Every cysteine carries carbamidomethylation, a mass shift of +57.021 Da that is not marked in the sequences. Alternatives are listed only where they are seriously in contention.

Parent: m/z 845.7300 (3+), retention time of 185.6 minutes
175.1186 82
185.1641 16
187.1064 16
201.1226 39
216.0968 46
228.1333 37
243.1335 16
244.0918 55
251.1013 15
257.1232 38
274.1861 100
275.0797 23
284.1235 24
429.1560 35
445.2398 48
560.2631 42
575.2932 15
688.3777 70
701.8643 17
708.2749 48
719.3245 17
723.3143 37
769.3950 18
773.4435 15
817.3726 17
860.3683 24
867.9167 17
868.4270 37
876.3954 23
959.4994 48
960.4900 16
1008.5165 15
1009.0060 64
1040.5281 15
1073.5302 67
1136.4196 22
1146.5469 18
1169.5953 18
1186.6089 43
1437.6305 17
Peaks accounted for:
274.19 y2
175.12 y1
688.38 y5
1073.53 y9
959.50 y8
708.27 b6
1186.61 y10
228.13 internal-LN
429.16 b4-H2O
275.08 b2
1136.42 b10
1169.60 y10-NH3
575.29 y4
Best candidate: NCATFNPTDDLVLNDGVLWDVR isolated at M+1 (prob. 0.70); NCATFN(deam)PTDDLVLNDGVLWDVR (prob. 0.15)
Protein: DDB1- and CUL4-associated factor 1 (DCAF1, Q9Y4B6) | Residues: 1226-1247 | Species: Homo sapiens | Measured neutral mass: 2534.168 Da (M+1 peak)

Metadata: Derived from Homo sapiens. The sample: material: cultured cells; medium: RPMI 1640 with 10% fetal calf serum. Digestion protease: trypsin. Tandem mass spectra were obtained by HCD.